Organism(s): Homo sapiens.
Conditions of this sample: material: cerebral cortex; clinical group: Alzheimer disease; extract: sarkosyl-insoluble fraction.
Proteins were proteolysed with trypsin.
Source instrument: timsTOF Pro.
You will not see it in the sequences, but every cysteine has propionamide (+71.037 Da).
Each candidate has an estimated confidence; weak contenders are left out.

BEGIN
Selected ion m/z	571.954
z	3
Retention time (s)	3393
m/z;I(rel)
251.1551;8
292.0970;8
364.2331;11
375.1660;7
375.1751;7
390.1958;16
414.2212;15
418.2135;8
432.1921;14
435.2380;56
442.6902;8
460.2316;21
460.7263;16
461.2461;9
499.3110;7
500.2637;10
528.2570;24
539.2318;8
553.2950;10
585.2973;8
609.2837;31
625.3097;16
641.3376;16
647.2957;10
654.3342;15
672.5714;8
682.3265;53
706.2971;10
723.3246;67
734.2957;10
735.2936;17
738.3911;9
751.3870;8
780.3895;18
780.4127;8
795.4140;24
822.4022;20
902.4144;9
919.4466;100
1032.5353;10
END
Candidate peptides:
1. GPNYLHIPVNCPYR [confident, 99%]
Modified residues: only the fixed ones; Molecular formula: C78H116N22O20S; Theoretical neutral mass: 1712.8457 Da; Bond coverage: 9 of 13; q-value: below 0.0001; Termini: one end was not made by the enzyme; Stretches of unproven order: G1-P2, N3-Y4, P12-R14
What each peak is:
* 435.2380 = y3
* 609.2837 = y4
* 723.3246 = y5
* 822.4022 = y6
* 919.4466 = y7
* 460.2316 = y7(2+)
* 1032.5353 = y8
* 585.2973 = y9(2+)
* 780.3895 = y12(2+)
* 432.1921 = b4
* 682.3265 = b6
* 795.4140 = b7
* 553.2950 = b10(2+)
* 418.2135 = y3-17
* 706.2971 = y5-17
* 902.4144 = y7-17
* 654.3342 = a6
* 364.2331 = internal LHI
* 375.1660 = internal PNY
* 528.2570 = internal NYLH
* 625.3097 = internal PNYLH
* 738.3911 = internal PNYLHI